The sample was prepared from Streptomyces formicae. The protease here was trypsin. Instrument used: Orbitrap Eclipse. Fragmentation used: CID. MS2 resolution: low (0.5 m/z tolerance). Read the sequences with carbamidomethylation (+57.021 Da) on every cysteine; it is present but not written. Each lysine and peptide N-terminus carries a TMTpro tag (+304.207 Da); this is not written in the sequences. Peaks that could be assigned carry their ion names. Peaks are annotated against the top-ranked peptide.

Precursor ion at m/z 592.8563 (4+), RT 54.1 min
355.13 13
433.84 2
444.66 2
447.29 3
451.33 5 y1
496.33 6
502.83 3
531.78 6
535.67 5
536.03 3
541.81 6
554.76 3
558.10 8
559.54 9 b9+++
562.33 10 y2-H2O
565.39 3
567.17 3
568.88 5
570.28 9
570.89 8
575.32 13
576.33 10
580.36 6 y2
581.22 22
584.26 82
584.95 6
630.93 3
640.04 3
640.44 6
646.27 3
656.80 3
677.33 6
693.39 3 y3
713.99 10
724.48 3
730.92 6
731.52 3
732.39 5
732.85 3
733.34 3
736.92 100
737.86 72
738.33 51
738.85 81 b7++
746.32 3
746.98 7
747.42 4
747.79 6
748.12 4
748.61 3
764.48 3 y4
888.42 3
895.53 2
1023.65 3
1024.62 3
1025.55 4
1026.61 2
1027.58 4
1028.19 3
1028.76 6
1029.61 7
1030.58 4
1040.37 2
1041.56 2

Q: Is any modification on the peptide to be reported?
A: No, there is none to report.

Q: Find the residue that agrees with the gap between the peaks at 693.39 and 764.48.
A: A gap of 71.09 fits alanine (A), residue mass 71.04.

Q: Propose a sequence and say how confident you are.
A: KELERPNEAIEK, almost certain, 99%

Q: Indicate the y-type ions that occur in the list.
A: y1, y2, y3 and y4.

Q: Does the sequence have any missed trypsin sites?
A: 1 found, after K1.